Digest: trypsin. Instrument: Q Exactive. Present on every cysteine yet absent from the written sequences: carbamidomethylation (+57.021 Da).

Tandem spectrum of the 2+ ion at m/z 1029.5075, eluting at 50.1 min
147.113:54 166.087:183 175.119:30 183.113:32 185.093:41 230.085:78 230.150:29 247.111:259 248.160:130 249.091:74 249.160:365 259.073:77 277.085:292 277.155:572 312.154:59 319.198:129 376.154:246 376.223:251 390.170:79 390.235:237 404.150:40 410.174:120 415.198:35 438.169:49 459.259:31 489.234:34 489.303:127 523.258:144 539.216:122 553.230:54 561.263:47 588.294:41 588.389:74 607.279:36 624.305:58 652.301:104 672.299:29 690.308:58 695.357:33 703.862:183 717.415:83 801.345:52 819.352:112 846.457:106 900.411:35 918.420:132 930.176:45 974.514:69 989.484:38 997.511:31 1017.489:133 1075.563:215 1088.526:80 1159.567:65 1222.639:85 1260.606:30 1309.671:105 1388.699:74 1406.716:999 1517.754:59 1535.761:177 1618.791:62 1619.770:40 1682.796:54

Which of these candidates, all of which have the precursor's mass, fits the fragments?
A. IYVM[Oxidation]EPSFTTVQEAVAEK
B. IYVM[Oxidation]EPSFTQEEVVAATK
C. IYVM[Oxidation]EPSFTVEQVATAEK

Candidate B. b and y ions matched: 13 for A, 19 for B and 13 for C.

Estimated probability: 99%
Marked peaks: 147.113 y1 | 185.093 int. PS | 230.150 y2-H2O | 247.111 int. VM[Oxidation] | 248.160 y2 | 249.091 int. M[Oxidation]E-CO | 249.160 a2 | 259.073 int. M[Oxidation]E-H2O | 277.085 int. M[Oxidation]E | 277.155 b2 | 319.198 y3 | 376.154 int. VM[Oxidation]E | 376.223 b3 | 390.235 y4 | 410.174 int. YVM[Oxidation] | 459.259 b4-CH4SO | 489.303 y5 | 523.258 b4 | 539.216 int. YVM[Oxidation]E | 561.263 int. PSFTQ | 624.305 a5 | 652.301 b5 | 690.308 int. PSFTQE | 703.862 y13++ | 717.415 y7 | 846.457 y8 | 974.514 y9 | 997.511 precursor-CH4SO++ | 1075.563 y10 | 1222.639 y11 | 1309.671 y12 | 1388.699 y13-H2O | 1406.716 y13 | 1517.754 y14-H2O | 1535.761 y14 | 1618.791 y15-CH4SO | 1682.796 y15